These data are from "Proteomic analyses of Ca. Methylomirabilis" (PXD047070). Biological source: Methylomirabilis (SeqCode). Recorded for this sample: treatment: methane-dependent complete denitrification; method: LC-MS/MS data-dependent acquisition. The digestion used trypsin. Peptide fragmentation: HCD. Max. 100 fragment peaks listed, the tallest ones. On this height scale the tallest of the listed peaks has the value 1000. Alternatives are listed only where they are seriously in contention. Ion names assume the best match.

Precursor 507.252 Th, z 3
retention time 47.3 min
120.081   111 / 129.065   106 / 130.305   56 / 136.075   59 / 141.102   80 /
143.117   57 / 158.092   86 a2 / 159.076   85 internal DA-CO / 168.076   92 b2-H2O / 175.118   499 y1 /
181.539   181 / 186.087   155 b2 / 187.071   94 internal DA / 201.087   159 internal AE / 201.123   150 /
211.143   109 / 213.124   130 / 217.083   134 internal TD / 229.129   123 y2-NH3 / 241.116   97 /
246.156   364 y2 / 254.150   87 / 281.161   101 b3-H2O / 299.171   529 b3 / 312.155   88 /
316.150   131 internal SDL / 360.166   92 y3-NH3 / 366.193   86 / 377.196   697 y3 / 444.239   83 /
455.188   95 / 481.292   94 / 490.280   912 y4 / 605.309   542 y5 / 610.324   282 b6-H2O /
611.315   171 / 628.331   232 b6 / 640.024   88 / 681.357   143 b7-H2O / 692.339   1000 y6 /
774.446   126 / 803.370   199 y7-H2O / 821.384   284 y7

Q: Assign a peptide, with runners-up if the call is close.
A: QGILTDAESDLMAR (almost certain)

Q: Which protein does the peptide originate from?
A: Nitrite reductase, cytochrome cd1 type (nirS, D5MIV5, Methylomirabilis oxygeniifera), residues 100 to 113; number of other genes with the same peptide: 1.